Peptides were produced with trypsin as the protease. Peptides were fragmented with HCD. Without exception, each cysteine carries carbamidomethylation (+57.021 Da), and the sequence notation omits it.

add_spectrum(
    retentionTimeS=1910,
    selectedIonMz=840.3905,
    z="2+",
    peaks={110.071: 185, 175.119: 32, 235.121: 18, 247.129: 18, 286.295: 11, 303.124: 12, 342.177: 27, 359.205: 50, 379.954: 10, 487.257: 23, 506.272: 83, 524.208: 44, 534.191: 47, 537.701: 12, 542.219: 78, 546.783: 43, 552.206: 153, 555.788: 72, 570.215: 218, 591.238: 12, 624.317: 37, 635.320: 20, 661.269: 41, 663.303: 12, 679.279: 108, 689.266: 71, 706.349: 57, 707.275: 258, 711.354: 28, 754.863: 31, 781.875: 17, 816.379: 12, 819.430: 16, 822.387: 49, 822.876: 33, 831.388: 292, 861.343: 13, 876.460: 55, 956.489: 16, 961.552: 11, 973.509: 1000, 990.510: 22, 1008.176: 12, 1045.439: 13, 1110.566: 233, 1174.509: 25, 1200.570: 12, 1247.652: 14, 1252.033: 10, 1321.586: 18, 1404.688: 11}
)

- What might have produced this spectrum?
  [Acetyl]-ESSSHHPGIAEFPSR - confident, 99%

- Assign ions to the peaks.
  110.071 is Imm-H; 175.119 is y1; 235.121 is internal HP; 342.177 is y3-NH3; 359.205 is y3; 487.257 is y9^2; 506.272 is y4; 542.219 is a5; 546.783 is y10-H2O^2; 552.206 is b5-H2O; 555.788 is y10^2; 570.215 is b5; 624.317 is y11^2; 635.320 is y5; 679.279 is a6; 689.266 is b6-H2O; 706.349 is y6; 707.275 is b6; 711.354 is y13^2; 754.863 is y14^2; 819.430 is y7; 831.388 is p-H2O^2; 861.343 is b8; 876.460 is y8; 956.489 is y9-NH3; 973.509 is y9; 1110.566 is y10; 1174.509 is b11; 1321.586 is b12